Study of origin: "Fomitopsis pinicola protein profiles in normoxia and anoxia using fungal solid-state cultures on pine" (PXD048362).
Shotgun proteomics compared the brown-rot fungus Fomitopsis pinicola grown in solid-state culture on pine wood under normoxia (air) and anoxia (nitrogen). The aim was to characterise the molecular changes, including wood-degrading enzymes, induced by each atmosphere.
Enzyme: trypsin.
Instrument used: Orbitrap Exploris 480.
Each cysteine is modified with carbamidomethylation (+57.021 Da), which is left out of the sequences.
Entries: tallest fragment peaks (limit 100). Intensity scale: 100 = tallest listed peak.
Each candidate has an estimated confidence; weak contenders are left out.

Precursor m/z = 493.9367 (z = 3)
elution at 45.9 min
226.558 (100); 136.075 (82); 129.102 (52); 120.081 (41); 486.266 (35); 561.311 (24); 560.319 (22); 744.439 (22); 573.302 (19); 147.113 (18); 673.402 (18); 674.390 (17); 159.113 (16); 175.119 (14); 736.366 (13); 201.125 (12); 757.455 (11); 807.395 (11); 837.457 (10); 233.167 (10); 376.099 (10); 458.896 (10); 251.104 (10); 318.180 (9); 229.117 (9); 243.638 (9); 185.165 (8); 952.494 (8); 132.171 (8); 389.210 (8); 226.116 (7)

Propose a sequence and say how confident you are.
KGGVFALAYSPAGNK
P(correct): 0.99

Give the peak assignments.
136.075 = Imm-Y, 129.102 = y1-H2O, 120.081 = Imm-F, 486.266 = y5, 560.319 = b6, 744.439 = b8, 573.302 = y6, 147.113 = y1, 673.402 = b7, 736.366 = y7, 807.395 = y8, 251.104 = internal YS, 318.180 = y3, 243.638 = y5 2+, 389.210 = y4, 226.116 = b3-NH3